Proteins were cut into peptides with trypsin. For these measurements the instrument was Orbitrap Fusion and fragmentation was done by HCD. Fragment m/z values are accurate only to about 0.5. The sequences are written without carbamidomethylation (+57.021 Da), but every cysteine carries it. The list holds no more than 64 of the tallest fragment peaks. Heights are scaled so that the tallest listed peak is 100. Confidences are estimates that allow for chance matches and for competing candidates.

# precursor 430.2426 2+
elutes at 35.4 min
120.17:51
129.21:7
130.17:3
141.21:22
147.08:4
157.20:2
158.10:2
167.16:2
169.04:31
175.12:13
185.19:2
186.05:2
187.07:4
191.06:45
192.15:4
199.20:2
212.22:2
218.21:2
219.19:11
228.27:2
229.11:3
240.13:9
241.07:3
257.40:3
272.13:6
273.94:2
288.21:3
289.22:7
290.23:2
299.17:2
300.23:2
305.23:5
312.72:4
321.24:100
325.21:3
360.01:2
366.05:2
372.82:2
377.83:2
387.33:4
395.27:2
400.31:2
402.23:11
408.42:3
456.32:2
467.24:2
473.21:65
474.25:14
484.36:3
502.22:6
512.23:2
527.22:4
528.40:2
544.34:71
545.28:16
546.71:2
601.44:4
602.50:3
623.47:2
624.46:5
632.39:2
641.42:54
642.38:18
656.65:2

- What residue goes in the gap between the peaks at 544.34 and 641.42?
  Measured gap 97.08 versus residue mass 97.05: a match to proline (P).

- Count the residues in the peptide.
  Residues: 8.

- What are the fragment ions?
  175.12,y1
289.22,y2
402.23,y3
473.21,y4
544.34,y5
641.42,y6
321.24,y6++
219.19,b2
387.33,b4
272.13,y2-NH3
191.06,a2
288.21,a3
120.17,immonium F
474.25,y4 M+1
545.28,y5 M+1
642.38,y6 M+1

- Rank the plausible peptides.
  AFPAAINR (confidence 0.99)

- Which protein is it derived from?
  Outer membrane protein assembly factor BamD (bamD, A0A2N9AQJ1), residues 196 to 203.

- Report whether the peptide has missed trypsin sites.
  No missed sites.